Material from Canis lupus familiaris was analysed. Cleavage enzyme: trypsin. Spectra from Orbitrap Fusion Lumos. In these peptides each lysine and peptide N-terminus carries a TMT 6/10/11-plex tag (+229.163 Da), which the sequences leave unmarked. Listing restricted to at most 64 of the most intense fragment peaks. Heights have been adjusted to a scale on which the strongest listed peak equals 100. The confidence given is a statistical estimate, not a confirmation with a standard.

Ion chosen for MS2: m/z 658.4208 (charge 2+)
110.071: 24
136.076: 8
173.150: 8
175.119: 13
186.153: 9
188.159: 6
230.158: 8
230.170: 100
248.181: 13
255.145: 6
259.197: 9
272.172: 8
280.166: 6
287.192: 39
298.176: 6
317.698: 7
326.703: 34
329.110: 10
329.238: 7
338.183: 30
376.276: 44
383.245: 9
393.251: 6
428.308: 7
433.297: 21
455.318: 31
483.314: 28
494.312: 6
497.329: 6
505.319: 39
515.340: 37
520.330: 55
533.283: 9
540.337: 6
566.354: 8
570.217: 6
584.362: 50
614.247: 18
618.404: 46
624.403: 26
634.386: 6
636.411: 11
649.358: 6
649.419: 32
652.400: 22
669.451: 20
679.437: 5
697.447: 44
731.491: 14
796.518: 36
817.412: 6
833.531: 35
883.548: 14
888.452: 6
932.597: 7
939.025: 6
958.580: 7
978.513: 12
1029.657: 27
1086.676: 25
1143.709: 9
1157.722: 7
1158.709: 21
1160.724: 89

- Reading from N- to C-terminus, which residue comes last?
  K (lysine).

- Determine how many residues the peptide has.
  The peptide has 9 residues.

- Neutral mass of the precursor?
  First m/z − 1.00728, then × 2: 1314.827 Da.

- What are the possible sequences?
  {"GPVTIVSGK": "99%"}

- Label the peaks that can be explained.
  230.170 is cleaved tag, 259.197 is a1, 280.166 is int PVT-H2O, 287.192 is b1, 298.176 is int PVT, 376.276 is y1, 433.297 is y2, 455.318 is a3, 483.314 is b3, 520.330 is y3, 566.354 is b4-H2O, 584.362 is b4, 649.419 is prec-H2O²⁺, 669.451 is a5, 679.437 is b5-H2O, 697.447 is b5, 796.518 is b6, 833.531 is y6, 883.548 is b7, 932.597 is y7, 1029.657 is y8

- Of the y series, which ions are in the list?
  y1, y2, y3, y6, y7 and y8.

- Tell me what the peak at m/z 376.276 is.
  The identity of the m/z 376.276 peak is y1: the last residue (K), charge 1+.